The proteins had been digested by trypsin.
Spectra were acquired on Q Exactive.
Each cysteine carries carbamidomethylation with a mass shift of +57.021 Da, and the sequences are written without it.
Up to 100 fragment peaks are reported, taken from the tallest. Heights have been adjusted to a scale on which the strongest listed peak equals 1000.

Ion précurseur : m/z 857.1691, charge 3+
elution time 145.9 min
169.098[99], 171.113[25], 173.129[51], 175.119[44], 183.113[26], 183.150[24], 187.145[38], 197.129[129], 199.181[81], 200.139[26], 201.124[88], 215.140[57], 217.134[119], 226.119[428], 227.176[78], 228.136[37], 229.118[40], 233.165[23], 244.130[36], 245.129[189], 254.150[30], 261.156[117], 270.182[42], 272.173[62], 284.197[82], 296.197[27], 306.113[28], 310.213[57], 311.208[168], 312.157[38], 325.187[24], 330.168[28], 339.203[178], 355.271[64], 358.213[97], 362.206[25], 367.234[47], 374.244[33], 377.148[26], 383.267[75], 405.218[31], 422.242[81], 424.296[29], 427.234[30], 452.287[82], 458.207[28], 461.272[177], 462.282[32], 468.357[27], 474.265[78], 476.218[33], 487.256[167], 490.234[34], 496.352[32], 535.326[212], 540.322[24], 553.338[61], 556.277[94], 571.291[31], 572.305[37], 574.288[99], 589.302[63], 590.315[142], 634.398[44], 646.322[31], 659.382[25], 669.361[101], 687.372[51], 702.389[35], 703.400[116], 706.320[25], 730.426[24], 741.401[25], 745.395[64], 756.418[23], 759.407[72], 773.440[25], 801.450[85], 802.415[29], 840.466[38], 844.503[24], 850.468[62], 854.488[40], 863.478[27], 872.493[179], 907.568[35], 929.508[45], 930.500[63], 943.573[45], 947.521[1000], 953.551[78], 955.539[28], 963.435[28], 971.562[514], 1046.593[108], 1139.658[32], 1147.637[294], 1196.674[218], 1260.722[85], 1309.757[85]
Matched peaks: y2 261.156 | y3 374.244 | y4 461.272 | y5 590.315 | y6 703.400 | y7 850.468 | y8 947.521 | y8++ 474.265 | y9 1046.593 | y10 1147.637 | y11 1260.722 | b2 227.176 | b3 284.197 | b4 383.267 | b5 496.352 | b8 801.450 | b9 872.493 | b10 971.562 | b12 1139.658 | b13 1196.674 | b14 1309.757 | y2-NH3 244.130 | y5-H2O 572.305 | y8-H2O 929.508 | y8-NH3 930.500 | b9-H2O 854.488 | b10-CH4SO 907.568 | b10-H2O 953.551 | a2 199.181 | a4 355.271 | a5 468.357 | a9 844.503 | internal PA 169.098 | internal LG 171.113 | internal LS-CO 173.129 | internal LS-H2O 183.113 | internal IT-CO 187.145 | internal VP 197.129 | internal IN-CO 200.139 | internal LS 201.124 | internal IT 215.140 | internal PF-CO 217.134 | internal PAG 226.119 | internal IN 228.136 | internal PF 245.129 | internal LGV 270.182 | internal SM[+15.9949]A 306.113 | internal IES-H2O 312.157 | internal VPAG 325.187 | internal IES 330.168 | internal AAVP 339.203 | internal PFI 358.213 | internal SM[+15.9949]AA 377.148 | internal PAGLI 452.287 | internal PFIE 487.256 | internal PAGLIT 553.338 | internal PFIES 574.288 | internal PFIESI 687.372
Leading candidate: LLGVLSM[+15.9949]AAVPAGLITVPFIESINK, probability 99%
Formula: C119H201N27O33S; Calculated monoisotopic mass: 2568.4601 Da; Error: +9.9 ppm; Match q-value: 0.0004; Residues the ladder does not order: S6-A8, P11-A12, N24-K25